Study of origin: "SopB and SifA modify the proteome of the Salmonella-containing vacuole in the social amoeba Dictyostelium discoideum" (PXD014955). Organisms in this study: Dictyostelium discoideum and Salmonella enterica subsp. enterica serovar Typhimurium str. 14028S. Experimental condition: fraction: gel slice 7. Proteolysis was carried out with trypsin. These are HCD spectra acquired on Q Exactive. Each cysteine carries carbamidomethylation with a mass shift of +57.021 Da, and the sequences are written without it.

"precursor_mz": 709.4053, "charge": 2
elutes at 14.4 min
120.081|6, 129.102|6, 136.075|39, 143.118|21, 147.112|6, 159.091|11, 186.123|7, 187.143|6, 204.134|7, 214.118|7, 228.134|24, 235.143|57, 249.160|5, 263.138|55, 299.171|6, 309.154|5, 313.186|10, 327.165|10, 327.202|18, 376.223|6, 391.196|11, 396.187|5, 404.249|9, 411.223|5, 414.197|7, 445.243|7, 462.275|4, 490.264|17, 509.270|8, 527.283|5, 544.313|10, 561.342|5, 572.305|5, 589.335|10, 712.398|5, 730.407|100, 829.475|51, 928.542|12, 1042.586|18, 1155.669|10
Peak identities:
147.112	y1 +K
204.134	y2 +G
404.249	y4 +SI
730.407	y7 +PTQ
829.475	y8 +V
928.542	y9 +V
1042.586	y10 +N
1155.669	y11 +L
263.138	b2 +VY
376.223	b3 +L
490.264	b4 +N
589.335	b5 +V
129.102	y1-18
186.123	y2-18
712.398	y7-18
572.305	b5-17
235.143	a2
561.342	a5
214.118	int(NV)
228.134	int(LN)
309.154	int(PTQ-18)
313.186	int(NVV)
327.165	int(PTQ)
327.202	int(LNV)
391.196	int(YLN)
414.197	int(PTQS)
527.283	int(PTQSI)
136.075	immonium Y
First choice: VYLNVVPTQSIGK
ID confidence: 99%
Other possibilities: none found
Elemental formula: C65H108N16O19 | Matched intensity: 85% | Bond coverage: 8 of 12 | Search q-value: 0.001 | Source protein: glucose-6-phosphate 1-epimerase (DDB_G0277669, Q54ZC6) | Protein positions: 230-242 | Measured neutral mass: 1416.796 Da | Order not fixed by the main ion series: V1-Y2, P7-Q9, S10-I11